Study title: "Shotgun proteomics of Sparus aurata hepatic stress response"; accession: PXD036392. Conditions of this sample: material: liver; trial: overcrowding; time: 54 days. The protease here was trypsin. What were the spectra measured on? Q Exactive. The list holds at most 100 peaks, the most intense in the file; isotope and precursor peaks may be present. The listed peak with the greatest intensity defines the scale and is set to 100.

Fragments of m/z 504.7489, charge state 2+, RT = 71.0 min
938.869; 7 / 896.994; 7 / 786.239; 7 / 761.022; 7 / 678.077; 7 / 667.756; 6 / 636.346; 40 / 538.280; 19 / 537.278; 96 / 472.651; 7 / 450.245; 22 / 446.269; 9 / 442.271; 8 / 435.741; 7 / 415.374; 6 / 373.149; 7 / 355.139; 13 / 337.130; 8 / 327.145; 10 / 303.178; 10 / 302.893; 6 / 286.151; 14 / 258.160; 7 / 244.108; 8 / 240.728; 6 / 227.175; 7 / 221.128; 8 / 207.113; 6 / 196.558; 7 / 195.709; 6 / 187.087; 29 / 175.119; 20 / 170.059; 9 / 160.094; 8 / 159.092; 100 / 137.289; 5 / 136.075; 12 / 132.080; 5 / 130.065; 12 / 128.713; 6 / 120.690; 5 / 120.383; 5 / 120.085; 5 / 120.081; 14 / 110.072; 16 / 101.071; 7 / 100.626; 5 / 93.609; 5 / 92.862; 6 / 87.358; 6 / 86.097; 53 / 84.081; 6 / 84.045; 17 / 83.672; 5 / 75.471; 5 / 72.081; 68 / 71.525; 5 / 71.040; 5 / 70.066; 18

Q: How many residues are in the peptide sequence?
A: The peptide is 8 residues long.

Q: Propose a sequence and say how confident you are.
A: EGWVSFQR (very strong)

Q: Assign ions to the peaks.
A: 72.081: imm(V), 84.045: imm(E-H2O), 101.071: imm(Q), 120.081: imm(F), 159.092: imm(W), 160.094: imm(W) M+1, 175.119: y1, 244.108: GW internal, 286.151: y2-NH3, 303.178: y2, 355.139: b3-H2O, 373.149: b3, 450.245: y3, 537.278: y4, 538.280: y4 M+1, 636.346: y5

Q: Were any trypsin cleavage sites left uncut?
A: No site was missed.

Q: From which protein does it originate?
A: Asialoglycoprotein receptor-like 1 (LOC115581781, A0A671X8R6), residues 123 to 130.

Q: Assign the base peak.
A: m/z 159.092 is labelled imm(W), which refers to the immonium ion of tryptophan.

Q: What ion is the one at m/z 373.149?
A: m/z: 373.149 | Ion: b3 | Description: the first 3 residues (EGW), charge 1+